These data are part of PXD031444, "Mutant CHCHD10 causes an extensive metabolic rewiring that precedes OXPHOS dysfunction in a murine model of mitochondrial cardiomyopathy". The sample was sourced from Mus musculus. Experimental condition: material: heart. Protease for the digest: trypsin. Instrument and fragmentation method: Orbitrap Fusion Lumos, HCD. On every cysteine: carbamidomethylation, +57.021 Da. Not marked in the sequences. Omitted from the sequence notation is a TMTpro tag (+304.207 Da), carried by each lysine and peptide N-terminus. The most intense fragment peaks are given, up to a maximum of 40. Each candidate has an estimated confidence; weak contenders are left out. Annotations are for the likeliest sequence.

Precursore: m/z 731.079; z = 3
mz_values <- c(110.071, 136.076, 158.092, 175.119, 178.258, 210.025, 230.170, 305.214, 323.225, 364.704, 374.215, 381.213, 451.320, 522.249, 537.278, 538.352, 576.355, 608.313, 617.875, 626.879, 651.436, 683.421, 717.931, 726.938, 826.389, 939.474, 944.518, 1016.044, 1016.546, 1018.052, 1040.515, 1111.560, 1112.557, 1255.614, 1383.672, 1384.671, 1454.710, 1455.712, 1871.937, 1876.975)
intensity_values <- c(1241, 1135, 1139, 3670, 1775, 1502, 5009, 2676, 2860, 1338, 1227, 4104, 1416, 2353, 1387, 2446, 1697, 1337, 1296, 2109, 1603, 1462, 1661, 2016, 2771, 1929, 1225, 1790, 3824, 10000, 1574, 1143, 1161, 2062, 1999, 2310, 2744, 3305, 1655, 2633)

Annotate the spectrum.
y1 = 175.12; y4 = 374.22; y5 = 537.28; y6 = 608.31; y8 = 826.39; y9 = 939.47; y10 = 1040.52; y11 = 1111.56; y13 = 1255.61; y15 = 1383.67; y16 = 1454.71; b7²⁺ = 576.36; b8²⁺ = 626.88; b9²⁺ = 683.42; b10²⁺ = 726.94; y1-NH3 = 158.09; b8-H2O²⁺ = 617.88; b10-H2O²⁺ = 717.93; imm. Y = 136.08; whole tag = 305.21; y11+i = 1112.56; y15+i = 1384.67; y16+i = 1455.71

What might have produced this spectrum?
KAGAGSATLSMAYAGAR (near certain)

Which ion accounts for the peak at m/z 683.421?
At m/z 683.421 the ion is b9²⁺, which denotes the first 9 residues (KAGAGSATL), charge 2+.

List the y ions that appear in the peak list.
y1, y4, y5, y6, y8, y9, y10, y11, y13, y15 and y16.

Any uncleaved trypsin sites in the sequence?
The enzyme failed to cut after K1, giving a count of 1.

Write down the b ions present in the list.
b7, b8, b9 and b10.